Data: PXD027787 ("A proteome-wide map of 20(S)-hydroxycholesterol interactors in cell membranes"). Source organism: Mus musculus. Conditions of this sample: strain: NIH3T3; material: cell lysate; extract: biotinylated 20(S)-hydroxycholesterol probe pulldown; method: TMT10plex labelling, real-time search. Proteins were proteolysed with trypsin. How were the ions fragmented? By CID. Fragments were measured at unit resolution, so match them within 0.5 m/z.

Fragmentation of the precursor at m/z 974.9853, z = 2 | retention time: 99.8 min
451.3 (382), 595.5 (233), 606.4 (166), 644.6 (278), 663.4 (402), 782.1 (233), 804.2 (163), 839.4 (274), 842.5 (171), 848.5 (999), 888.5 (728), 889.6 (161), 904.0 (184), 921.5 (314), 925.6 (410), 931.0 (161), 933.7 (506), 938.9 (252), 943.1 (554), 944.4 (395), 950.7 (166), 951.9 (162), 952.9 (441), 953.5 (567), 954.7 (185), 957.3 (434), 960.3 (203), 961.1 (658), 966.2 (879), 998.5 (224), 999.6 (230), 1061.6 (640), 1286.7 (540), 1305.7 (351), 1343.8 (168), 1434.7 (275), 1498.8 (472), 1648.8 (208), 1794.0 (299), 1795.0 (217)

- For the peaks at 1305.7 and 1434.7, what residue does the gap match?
  The separation is 129.0, consistent with glutamate (E) at residue mass 129.0.

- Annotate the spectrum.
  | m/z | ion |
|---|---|
| 451.3 | y3 |
| 663.4 | y5 |
| 888.5 | y7 |
| 1305.7 | y10 |
| 1434.7 | y11 |
| 1648.8 | y13 |
| 644.6 | b4 |
| 933.7 | b6 |
| 1061.6 | b7 |
| 1286.7 | b9 |
| 1498.8 | b11 |
| 999.6 | y8-17 |
| 966.2 | prec-18^2 |
| 889.6 | y7+i |

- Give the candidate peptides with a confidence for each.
  #1 [TMT6plex]-ATIEC[Carbamidomethyl]EQPQPDLYR [near certain]

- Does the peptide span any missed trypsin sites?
  Missed sites: 0.

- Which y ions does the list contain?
  y3, y5, y7, y10, y11 and y13.